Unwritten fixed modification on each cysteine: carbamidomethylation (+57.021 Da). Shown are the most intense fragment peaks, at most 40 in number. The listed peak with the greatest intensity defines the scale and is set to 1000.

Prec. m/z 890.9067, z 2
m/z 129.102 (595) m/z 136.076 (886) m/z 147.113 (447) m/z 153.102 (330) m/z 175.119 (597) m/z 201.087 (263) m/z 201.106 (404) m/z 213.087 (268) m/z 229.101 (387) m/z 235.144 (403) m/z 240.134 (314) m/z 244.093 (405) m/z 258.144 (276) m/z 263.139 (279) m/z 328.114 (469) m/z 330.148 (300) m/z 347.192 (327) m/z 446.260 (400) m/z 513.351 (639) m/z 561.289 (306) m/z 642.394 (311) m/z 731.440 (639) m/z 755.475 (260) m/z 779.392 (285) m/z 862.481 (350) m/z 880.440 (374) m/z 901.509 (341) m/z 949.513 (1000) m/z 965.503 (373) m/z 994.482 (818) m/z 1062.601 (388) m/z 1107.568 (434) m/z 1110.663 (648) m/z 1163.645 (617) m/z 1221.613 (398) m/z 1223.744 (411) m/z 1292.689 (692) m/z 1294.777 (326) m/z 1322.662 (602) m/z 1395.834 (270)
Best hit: DDPMTNLNTAFDVAEK (confidence 0.98)
Modifications: none
Elemental formula: C75H117N19O29S
Calculated mass: 1779.7985 Da
Mass error: +0.2 ppm
Share of listed intensity explained: 34%
Cleavages seen: 11 of 15
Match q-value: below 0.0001
Explained peaks: y1-H2O at 129.10; y1 at 147.11; y2-H2O at 258.14; b3 at 328.11; internal PMT at 330.15; y3 at 347.19; y4 at 446.26; y5 at 561.29; y7 at 779.39; y8 at 880.44; y9 at 994.48; y10 at 1107.57; y11 at 1221.61; y12 at 1322.66
Likely interfering peptide: ASVETALNQLLEPIRK, charge 2, m/z 891.51; its peaks: y4 at 513.35; y5 at 642.39; y6 at 755.48; y9 at 1110.66; y10 at 1223.74; y11 at 1294.78; y12 at 1395.83

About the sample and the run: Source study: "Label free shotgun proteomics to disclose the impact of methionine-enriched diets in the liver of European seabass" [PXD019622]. Source organism: Dicentrarchus labrax. Sample details: material: liver; time: 85 days of feeding. Proteins were subjected to digestion with trypsin. Run on Q Exactive.